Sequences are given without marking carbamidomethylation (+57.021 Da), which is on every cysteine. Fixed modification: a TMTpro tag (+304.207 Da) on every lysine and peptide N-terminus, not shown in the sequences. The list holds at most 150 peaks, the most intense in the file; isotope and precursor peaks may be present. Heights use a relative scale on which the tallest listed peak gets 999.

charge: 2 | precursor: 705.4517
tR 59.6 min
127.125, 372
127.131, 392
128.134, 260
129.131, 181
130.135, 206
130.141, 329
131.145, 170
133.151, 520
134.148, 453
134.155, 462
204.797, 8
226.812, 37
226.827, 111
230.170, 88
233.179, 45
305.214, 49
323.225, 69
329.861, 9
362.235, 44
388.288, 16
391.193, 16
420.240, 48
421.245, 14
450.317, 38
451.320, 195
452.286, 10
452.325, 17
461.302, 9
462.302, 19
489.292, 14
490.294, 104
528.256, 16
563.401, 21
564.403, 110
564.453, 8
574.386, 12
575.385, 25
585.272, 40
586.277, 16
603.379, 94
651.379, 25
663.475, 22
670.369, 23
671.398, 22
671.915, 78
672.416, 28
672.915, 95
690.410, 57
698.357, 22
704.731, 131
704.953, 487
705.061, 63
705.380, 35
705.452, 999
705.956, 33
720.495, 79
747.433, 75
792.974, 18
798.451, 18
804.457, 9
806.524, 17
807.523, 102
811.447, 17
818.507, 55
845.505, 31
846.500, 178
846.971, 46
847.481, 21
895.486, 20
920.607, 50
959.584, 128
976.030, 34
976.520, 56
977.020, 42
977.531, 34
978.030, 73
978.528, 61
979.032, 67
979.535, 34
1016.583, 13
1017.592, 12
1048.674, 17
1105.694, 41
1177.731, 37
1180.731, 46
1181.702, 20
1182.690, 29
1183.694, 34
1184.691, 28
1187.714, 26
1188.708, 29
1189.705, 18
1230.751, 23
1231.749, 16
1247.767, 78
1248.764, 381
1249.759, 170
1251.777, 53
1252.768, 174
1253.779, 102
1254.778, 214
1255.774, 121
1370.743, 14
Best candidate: GQLSGVIK
ID confidence: 99%
Mods: only the fixed ones; Chemical formula: C51[13C]14H114N12[15N]4O17; Monoisotopic mass: 1408.8899 Da; Mass error: -0.7 ppm; Explained intensity: 60%; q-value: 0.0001; Observed mass: 1408.889 Da; Order not shown by the fragments: none
Peaks accounted for: 127.125 reporter, 127.131 reporter, 128.134 reporter, 129.131 reporter, 130.135 reporter, 130.141 reporter, 131.145 reporter, 133.151 reporter, 134.148 reporter, 134.155 reporter, 305.214 cleaved tag, 362.235 b(1), 451.320 y(1), 452.325 y(1) isotope, 462.302 a(2), 490.294 b(2), 564.403 y(2), 575.385 a(3), 603.379 b(3), 663.475 y(3), 690.410 b(4), 705.452 prec^2, 705.956 prec^2 isotope, 720.495 y(4), 747.433 b(5), 807.523 y(5), 818.507 a(6), 846.500 b(6), 920.607 y(6), 959.584 b(7), 1048.674 y(7)

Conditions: Digestion was done with trypsin. Spectrometer: Orbitrap Fusion Lumos.